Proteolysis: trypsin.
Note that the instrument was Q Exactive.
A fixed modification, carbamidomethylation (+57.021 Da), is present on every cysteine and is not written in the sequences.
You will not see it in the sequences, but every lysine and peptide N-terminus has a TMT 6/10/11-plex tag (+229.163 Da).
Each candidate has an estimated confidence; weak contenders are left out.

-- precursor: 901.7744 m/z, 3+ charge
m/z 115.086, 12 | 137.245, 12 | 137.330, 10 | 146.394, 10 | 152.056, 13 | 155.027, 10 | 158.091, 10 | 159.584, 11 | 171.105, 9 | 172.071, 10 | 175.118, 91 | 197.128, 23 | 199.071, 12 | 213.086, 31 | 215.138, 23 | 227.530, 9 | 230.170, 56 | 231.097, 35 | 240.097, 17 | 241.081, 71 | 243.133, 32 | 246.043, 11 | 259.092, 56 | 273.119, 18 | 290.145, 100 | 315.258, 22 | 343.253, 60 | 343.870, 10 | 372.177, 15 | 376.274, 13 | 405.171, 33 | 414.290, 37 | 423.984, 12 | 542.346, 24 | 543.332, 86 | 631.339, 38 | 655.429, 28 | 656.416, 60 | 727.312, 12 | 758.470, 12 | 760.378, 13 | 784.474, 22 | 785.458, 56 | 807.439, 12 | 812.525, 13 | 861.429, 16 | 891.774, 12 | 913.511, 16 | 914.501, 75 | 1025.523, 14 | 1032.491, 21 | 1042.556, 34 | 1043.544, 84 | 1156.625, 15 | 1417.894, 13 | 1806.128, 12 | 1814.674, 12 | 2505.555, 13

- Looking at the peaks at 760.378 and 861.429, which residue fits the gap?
  Observed 101.051, residue mass 101.048, matched to threonine (T).

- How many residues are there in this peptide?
  21 amino acid residues.

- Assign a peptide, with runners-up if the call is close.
  IAQ[Deamidated]LEEELEEEQGNTELIN[Deamidated]DR
Match confidence: 98%

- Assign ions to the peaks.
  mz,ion
175.12,y1 +R
290.15,y2 +D
405.17,y3 +N[Deamidated]
631.34,y5 +LI
760.38,y6 +E
861.43,y7 +T
1032.49,y9 +GN
343.25,b1 +I
414.29,b2 +A
543.33,b3 +Q[Deamidated]
656.42,b4 +L
785.46,b5 +E
914.50,b6 +E
1043.54,b7 +E
1156.63,b8 +L
158.09,y1-NH3
273.12,y2-NH3
372.18,y6-NH3^2+
1025.52,b7-H2O
315.26,a1
172.07,internal-GN
213.09,internal-TE-H2O
215.14,internal-Q[Deamidated]L-CO
231.10,internal-TE
241.08,internal-EE-H2O
243.13,internal-Q[Deamidated]L
259.09,internal-EE
230.17,intact tag